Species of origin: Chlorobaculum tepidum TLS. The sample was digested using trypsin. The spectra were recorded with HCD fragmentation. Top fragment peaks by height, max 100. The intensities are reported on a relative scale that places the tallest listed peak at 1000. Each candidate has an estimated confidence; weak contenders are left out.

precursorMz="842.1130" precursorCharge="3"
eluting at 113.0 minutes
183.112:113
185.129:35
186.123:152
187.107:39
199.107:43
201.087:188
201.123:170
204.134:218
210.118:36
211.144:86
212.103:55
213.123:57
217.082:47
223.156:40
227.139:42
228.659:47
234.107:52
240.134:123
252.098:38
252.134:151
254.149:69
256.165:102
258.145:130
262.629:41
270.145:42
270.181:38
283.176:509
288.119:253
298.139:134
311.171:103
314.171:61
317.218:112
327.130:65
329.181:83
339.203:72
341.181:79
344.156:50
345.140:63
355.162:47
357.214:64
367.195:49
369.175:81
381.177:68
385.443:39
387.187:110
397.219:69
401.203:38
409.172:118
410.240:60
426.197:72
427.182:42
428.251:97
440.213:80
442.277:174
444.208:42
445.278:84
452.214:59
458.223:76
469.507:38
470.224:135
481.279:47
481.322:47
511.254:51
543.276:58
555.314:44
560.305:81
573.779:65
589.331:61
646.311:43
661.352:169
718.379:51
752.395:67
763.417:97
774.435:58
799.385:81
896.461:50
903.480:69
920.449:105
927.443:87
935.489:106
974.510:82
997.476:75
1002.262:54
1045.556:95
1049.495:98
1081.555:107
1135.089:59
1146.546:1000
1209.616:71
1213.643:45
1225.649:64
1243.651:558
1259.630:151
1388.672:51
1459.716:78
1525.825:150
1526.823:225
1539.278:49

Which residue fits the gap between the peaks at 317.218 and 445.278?
Gap of 128.060 observed, consistent with residue mass 128.059 for glutamine (Q).

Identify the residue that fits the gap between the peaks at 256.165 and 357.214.
A difference of 101.049 is observed; it matches threonine (T), residue mass 101.048.

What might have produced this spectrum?
VGVTADISAANPGKPTAAEITDQIGK (almost certain, 99%)

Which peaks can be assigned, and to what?
204.134 y2; 317.218 y3; 445.278 y4; 560.305 y5; 661.352 y6; 774.435 y7; 903.480 y8; 974.510 y9; 1045.556 y10; 1243.651 y12; 1525.825 y15; 763.417 y15^2+; 1135.089 y23^2+; 256.165 b3; 357.214 b4; 428.251 b5; 543.276 b6; 186.123 y2-H2O; 187.107 y2-NH3; 1225.649 y12-H2O; 339.203 b4-H2O; 410.240 b5-H2O; 240.134 internal GVT-H2O; 252.134 internal PTA-H2O; 258.145 internal GVT; 270.145 internal PTA; 283.176 internal PGK; 288.119 internal TAD; 314.171 internal AEI; 327.130 internal TDQ-H2O; 329.181 internal GVTA; 341.181 internal PTAA; 344.156 internal SAAN; 345.140 internal TDQ; 387.187 internal VTAD; 397.219 internal NPGK; 401.203 internal TADI; 458.223 internal ITDQ; 470.224 internal PTAAE; 481.279 internal PGKPT; 1526.823 y15 iso1

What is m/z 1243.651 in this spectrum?
The m/z 1243.651 peak is y12, meaning the last 12 residues (PTAAEITDQIGK), charge 1+.

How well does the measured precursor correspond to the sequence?
The expected m/z is 842.1133, making the error -0.3 ppm.